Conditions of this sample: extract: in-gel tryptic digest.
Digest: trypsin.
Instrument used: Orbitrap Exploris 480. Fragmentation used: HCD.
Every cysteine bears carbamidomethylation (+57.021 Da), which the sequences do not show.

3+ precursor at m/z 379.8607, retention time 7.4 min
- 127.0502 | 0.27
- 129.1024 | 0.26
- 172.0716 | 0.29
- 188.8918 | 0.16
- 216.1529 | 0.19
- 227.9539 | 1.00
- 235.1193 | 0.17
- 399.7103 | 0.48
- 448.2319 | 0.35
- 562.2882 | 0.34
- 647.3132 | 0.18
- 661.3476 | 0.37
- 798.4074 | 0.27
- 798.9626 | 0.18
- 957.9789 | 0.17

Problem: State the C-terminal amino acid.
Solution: That is lysine (K).

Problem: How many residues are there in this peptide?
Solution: 11 residues in total.

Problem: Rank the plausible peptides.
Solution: GNAPHVN[Deamidated]DKGK
Reliability: confident, 98%
Other candidates: none

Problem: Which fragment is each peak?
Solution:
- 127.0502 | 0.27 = n/a
- 129.1024 | 0.26 = y1-H2O
- 172.0716 | 0.29 = b2
- 188.8918 | 0.16 = n/a
- 216.1529 | 0.19 = n/a
- 227.9539 | 1.00 = n/a
- 235.1193 | 0.17 = int PH
- 399.7103 | 0.48 = y7^2+
- 448.2319 | 0.35 = y8^2+
- 562.2882 | 0.34 = y5
- 647.3132 | 0.18 = n/a
- 661.3476 | 0.37 = y6
- 798.4074 | 0.27 = y7
- 798.9626 | 0.18 = n/a
- 957.9789 | 0.17 = n/a

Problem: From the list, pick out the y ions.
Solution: y5, y6, y7 and y8.

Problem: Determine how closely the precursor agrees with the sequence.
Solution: The calculated value is m/z 379.8598, and the resulting error is +2.5 ppm.